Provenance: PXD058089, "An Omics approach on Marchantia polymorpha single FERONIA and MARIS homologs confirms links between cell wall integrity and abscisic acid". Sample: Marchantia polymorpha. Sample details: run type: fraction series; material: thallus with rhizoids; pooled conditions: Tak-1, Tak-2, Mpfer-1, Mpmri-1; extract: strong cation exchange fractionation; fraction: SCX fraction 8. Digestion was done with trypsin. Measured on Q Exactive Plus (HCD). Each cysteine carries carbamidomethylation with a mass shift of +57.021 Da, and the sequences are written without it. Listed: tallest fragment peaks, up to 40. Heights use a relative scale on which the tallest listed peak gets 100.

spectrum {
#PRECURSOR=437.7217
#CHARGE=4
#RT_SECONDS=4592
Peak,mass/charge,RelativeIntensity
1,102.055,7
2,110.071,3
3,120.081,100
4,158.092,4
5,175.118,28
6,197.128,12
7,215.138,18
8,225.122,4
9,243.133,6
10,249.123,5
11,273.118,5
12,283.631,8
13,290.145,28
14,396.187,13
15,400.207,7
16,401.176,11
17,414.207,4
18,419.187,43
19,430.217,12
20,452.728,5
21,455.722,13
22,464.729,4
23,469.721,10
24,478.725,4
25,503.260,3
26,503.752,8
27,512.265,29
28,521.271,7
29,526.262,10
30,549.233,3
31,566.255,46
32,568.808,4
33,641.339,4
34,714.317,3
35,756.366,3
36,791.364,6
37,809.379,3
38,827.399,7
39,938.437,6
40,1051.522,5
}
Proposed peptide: ELADKHDFLIFEDR 99%
Calculated monoisotopic mass: 1746.8577 Da
Share of listed intensity explained: 74%
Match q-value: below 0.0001
Residues the ladder does not order: E1-L2, A3-D7
Fragment ions: 175.118 -> y1 | 290.145 -> y2 | 419.187 -> y3 | 566.255 -> y4 | 283.631 -> y4²⁺ | 243.133 -> b2 | 809.379 -> b7 | 478.725 -> b8²⁺ | 158.092 -> y1-NH3 | 273.118 -> y2-NH3 | 401.176 -> y3-H2O | 549.233 -> y4-NH3 | 225.122 -> b2-H2O | 791.364 -> b7-H2O | 396.187 -> b7-H2O²⁺ | 938.437 -> b8-H2O | 469.721 -> b8-H2O²⁺ | 1051.522 -> b9-H2O | 526.262 -> b9-H2O²⁺ | 102.055 -> a1 | 215.138 -> a2 | 110.071 -> immonium H | 120.081 -> immonium F